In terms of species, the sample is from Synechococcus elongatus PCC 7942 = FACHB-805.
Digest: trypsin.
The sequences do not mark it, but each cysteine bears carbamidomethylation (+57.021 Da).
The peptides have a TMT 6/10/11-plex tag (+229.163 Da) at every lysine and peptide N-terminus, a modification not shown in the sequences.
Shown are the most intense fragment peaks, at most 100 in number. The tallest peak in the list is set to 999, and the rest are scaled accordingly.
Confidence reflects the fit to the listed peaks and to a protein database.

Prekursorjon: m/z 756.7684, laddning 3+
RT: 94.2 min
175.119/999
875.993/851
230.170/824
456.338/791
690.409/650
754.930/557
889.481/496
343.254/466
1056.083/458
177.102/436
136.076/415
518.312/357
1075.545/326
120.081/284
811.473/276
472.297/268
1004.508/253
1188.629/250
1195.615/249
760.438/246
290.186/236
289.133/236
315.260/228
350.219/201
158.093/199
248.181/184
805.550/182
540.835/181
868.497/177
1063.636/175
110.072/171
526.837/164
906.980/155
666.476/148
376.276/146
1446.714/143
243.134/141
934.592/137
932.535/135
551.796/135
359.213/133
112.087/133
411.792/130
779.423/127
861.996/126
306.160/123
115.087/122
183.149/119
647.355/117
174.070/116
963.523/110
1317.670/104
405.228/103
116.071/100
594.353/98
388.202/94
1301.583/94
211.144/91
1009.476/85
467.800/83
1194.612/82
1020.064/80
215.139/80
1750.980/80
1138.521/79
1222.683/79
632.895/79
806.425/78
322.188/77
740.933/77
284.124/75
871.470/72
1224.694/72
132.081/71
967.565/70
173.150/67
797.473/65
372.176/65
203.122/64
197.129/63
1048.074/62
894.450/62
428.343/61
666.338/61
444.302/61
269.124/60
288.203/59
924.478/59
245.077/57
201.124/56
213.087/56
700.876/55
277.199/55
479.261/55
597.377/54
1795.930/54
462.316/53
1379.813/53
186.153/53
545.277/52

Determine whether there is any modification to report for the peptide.
None.

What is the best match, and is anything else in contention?
LLPLREELADELEIVMR, 99%

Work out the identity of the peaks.
| m/z | ion |
|---|---|
| 112.087 | imm. R-NH3 |
| 158.093 | y1-NH3 |
| 175.119 | y1 |
| 183.149 | int(LP-CO) |
| 211.144 | int(LP) |
| 215.139 | int(EL-CO) |
| 230.170 | whole tag |
| 243.134 | int(EL) |
| 245.077 | int(DE) |
| 289.133 | y2-NH3 |
| 306.160 | y2 |
| 315.260 | a1 |
| 343.254 | b1 |
| 372.176 | int(EEL) |
| 388.202 | y3-NH3 |
| 405.228 | y3 |
| 411.792 | b5++ |
| 428.343 | a2 |
| 456.338 | b2 |
| 467.800 | b6-NH3++ |
| 518.312 | y4 |
| 540.835 | b7++ |
| 597.377 | b8++ |
| 632.895 | b9++ |
| 647.355 | y5 |
| 666.476 | b4 |
| 690.409 | b10++ |
| 754.930 | b11++ |
| 760.438 | y6 |
| 805.550 | b5-NH3 |
| 811.473 | b12++ |
| 871.470 | y7-H2O |
| 875.993 | b13++ |
| 889.481 | y7 |
| 906.980 | y15++ |
| 932.535 | b14++ |
| 934.592 | b6-NH3 |
| 963.523 | y16++ |
| 1004.508 | y8 |
| 1063.636 | b7-NH3 |
| 1075.545 | y9 |
| 1188.629 | y10 |
| 1317.670 | y11 |
| 1379.813 | b10 |
| 1446.714 | y12 |
| 1750.980 | b13 |
| 1795.930 | y15-NH3 |